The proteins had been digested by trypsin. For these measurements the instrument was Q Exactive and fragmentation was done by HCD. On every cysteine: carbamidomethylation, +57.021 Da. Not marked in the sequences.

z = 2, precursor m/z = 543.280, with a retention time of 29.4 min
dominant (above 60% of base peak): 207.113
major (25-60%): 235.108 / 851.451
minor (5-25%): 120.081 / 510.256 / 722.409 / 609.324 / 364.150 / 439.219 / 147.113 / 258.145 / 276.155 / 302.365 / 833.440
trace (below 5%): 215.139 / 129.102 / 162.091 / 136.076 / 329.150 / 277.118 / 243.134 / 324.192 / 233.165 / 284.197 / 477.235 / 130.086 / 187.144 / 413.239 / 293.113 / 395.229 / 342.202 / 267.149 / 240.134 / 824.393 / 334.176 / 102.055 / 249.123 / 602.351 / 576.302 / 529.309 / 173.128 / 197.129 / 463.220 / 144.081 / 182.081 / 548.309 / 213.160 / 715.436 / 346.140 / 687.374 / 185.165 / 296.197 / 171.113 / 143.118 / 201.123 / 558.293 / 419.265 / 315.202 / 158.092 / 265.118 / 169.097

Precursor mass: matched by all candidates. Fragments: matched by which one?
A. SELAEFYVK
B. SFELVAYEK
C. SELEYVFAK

Candidate B. Match counts for b and y ions: 1 for A, 11 for B and 1 for C.

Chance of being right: 99%
Fragment annotation:
  102.055 imm. E
  120.081 imm. F
  129.102 y1-H2O
  130.086 y1-NH3
  136.076 imm. Y
  143.118 internal-VA-CO
  147.113 y1
  171.113 internal-VA
  185.165 internal-LV-CO
  207.113 a2
  213.160 internal-LV
  215.139 internal-EL-CO
  235.108 b2
  243.134 internal-EL
  249.123 internal-FE-CO
  258.145 y2-H2O
  265.118 internal-YE-CO
  276.155 y2
  277.118 internal-FE
  284.197 internal-LVA
  293.113 internal-YE
  324.192 internal-ELV-H2O
  334.176 internal-VAY
  342.202 internal-ELV
  346.140 b3-H2O
  364.150 b3
  413.239 internal-ELVA
  439.219 y3
  463.220 internal-VAYE
  477.235 b4
  510.256 y4
  548.309 a5
  558.293 b5-H2O
  576.302 b5
  609.324 y5
  722.409 y6
  833.440 y7-H2O
  851.451 y7